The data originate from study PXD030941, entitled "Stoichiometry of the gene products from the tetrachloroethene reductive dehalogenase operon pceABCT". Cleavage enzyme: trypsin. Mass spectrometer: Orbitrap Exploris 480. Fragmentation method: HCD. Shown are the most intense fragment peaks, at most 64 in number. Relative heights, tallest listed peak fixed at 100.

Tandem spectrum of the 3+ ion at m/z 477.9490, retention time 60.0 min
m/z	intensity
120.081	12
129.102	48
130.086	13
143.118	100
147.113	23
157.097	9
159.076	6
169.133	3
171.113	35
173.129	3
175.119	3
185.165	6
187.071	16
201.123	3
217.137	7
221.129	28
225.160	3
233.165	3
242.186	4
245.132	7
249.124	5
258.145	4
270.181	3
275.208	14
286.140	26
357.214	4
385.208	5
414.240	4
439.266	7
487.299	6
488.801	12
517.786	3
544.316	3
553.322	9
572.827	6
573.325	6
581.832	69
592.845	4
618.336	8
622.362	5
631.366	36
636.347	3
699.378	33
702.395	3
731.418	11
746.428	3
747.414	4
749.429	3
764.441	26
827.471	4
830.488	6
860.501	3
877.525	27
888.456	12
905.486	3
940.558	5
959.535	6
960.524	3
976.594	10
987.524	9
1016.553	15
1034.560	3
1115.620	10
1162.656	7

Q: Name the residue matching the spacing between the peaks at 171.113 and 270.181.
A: The residue matching the gap of 99.068 is valine (V), residue mass 99.068.

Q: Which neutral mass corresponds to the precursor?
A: Using (m/z − 1.00728) × 3, the mass is 1430.825 Da.

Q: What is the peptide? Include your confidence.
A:
  GLVGEVIGRFEKK (99%)

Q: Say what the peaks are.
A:
120.081	imm(F)
129.102	y1-H2O
130.086	y1-NH3
143.118	a2
147.113	y1
157.097	int. VG
159.076	int. GE-CO
171.113	b2
187.071	int. GE
242.186	a3
258.145	int. EK
270.181	b3
275.208	y2
286.140	int. VGE
385.208	int. VGEV
439.266	y7++
488.801	y8++
544.316	y9-H2O++
553.322	y9++
572.827	y10-H2O++
573.325	y10-H2O++ 13C
581.832	y10++
622.362	y11-H2O++
631.366	y11++
746.428	y6-H2O
747.414	y6-NH3
764.441	y6
860.501	y7-NH3
877.525	y7
976.594	y8
1162.656	y10
Probably co-isolated: TFLMLKPDAIQR/3 at m/z 478.27, with y1 175.119, b2 249.124, y4 487.299, y6 699.378, y7 827.471, y8 940.558